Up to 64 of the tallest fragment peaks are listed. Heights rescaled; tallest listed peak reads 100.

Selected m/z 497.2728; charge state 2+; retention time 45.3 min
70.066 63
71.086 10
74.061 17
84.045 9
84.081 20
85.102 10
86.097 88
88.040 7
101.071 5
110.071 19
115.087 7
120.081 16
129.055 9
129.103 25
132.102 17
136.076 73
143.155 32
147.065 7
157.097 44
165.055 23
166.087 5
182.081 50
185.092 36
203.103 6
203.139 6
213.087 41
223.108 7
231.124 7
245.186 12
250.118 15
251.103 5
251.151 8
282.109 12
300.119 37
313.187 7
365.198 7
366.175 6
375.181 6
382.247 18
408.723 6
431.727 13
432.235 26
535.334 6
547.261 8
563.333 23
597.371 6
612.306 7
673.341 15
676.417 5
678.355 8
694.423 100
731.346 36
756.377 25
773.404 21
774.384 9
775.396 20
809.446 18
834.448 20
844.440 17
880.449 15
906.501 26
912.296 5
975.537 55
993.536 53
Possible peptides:
- SPDPSKHLL: very high, 99%
Formula: C44H72N12O14
Theoretical neutral mass: 992.5291 Da
Precursor error: +2.0 ppm
Explained intensity: 56%
Bond coverage: 7 of 8
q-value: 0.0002
Taxon: Homo sapiens
What each peak is: y(1) at 132.102, y(2) at 245.186, y(3) at 382.247, y(5) at 597.371, y(6) at 694.423, y(7) at 809.446, y(8) at 906.501, b(2) at 185.092, b(3) at 300.119, b(6) at 612.306, b(7)²⁺ at 375.181, b(8)²⁺ at 431.727, y(6)-H2O at 676.417, b(3)-H2O at 282.109, b(7)-H2O at 731.346, b(7)-H2O²⁺ at 366.175, b(8)-H2O at 844.440, a(2) at 157.097, prec at 993.536, internal PD at 213.087, internal HL at 251.151, internal PSK at 313.187, internal PSKHL at 563.333, immonium P at 70.066, immonium K-NH3 at 84.081, immonium L/I at 86.097, immonium D at 88.040, immonium H at 110.071

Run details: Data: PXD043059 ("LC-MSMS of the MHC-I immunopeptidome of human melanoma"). Sample from Homo sapiens. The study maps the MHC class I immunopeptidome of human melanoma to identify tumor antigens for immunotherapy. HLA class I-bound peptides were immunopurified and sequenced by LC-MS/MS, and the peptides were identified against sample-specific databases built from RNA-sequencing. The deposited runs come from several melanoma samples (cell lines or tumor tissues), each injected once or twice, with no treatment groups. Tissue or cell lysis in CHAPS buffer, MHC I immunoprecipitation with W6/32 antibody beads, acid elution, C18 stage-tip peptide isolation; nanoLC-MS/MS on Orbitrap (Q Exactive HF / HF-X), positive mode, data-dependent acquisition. Data were acquired on peptides that had not been treated with a protease.